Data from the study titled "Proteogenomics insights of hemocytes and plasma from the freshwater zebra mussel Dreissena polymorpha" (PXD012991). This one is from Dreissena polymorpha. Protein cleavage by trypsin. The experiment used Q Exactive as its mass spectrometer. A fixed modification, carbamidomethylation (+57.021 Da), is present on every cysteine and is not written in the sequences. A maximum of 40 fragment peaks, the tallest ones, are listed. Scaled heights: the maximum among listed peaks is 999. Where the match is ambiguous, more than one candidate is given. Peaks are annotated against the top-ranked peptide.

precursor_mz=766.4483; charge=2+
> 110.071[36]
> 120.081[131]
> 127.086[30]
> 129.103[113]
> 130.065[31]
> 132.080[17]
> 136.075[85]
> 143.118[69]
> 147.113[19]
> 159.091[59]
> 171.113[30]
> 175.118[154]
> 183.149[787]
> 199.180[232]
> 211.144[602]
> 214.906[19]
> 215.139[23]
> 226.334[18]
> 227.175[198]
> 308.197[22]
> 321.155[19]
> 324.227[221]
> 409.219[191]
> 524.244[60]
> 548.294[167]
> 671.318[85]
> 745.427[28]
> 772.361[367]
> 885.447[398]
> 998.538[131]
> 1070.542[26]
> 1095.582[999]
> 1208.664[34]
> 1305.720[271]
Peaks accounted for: F immonium at 120.081, Y immonium at 136.075, y(1) at 175.118, internal LP-CO at 183.149, a(2) at 199.180, internal LP at 211.144, internal IT at 215.139, b(2) at 227.175, internal PLP at 308.197, y(2)-NH3 at 321.155, b(3) at 324.227, y(3) at 409.219, y(4) at 524.244, y(9)^2 at 548.294, y(5) at 671.318, y(6) at 772.361, y(7) at 885.447, y(8) at 998.538, y(9) at 1095.582, y(10) at 1208.664, y(11) at 1305.720
Possible peptides:
* LLPLPLITFDAYR | 99%
Explained intensity: 91%
Cleavages seen: 10 of 12
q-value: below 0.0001
From protein: Beta-chimaerin (DPMN_001823, A0A9D4MK32)
Neutral mass: 1530.882 Da
Residues whose order the peaks leave open: A11-Y12